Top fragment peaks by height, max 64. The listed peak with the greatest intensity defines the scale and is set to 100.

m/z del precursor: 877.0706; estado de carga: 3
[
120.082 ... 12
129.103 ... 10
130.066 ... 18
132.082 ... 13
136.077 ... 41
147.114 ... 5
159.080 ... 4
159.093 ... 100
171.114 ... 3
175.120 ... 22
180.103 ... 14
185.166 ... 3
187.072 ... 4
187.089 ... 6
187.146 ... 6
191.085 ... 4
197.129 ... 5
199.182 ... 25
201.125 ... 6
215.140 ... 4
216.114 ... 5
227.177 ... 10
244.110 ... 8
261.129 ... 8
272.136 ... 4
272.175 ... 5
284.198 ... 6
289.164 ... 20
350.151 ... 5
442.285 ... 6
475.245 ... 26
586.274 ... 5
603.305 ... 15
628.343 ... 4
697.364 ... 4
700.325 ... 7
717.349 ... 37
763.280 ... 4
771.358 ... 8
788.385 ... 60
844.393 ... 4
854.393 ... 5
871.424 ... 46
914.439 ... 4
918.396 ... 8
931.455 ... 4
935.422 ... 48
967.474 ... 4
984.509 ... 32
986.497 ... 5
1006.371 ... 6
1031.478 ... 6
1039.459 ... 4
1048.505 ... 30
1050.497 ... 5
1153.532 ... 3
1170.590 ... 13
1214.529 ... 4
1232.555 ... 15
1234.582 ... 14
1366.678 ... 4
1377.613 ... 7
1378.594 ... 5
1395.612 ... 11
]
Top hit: LIGWGTSSEGEDYWLM(ox)ANQWNR (prob. 99%)
Mods: oxidation on M16
Formula: C117H165N31O37S
Precursor mass error: +7.5 ppm
Explained intensity: 79%
Cleavages seen: 14 of 21
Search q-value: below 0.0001
Observed mass: 2628.190 Da
Order not shown by the fragments: W4-T6, S7-E9, G10-D12
Ion assignments:
m/z 136.077: imm Y
m/z 159.093: imm W
m/z 171.114: internal-IG
m/z 175.120: y1
m/z 187.072: internal-EG
m/z 199.182: a2
m/z 216.114: internal-GW-28
m/z 227.177: b2
m/z 244.110: internal-GW
m/z 261.129: internal-LM(ox)
m/z 272.136: y2-17
m/z 284.198: b3
m/z 289.164: y2
m/z 350.151: internal-YW
m/z 475.245: y3
m/z 586.274: y4-17
m/z 603.305: y4
m/z 628.343: b6
m/z 697.364: b7-18
m/z 700.325: y5-17
m/z 717.349: y5
m/z 771.358: y6-17
m/z 788.385: y6
m/z 871.424: y7-64
m/z 918.396: y7-17
m/z 931.455: b9
m/z 935.422: y7
m/z 984.509: y8-64
m/z 1031.478: y8-17
m/z 1048.505: y8
m/z 1170.590: y9-64
m/z 1214.529: b12-18
m/z 1232.555: b12
m/z 1234.582: y9
m/z 1377.613: b13-18
m/z 1395.612: b13

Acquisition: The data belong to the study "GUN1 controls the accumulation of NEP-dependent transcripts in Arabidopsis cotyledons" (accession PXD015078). Organism: Arabidopsis thaliana. The sample: strain: Col-0; genotype: wild type; material: seedlings (cotyledons); treatment: lincomycin; time: 6 days after sowing; extract: soluble protein fraction. The peptides come from proteins digested with trypsin. MS instrument: Q Exactive.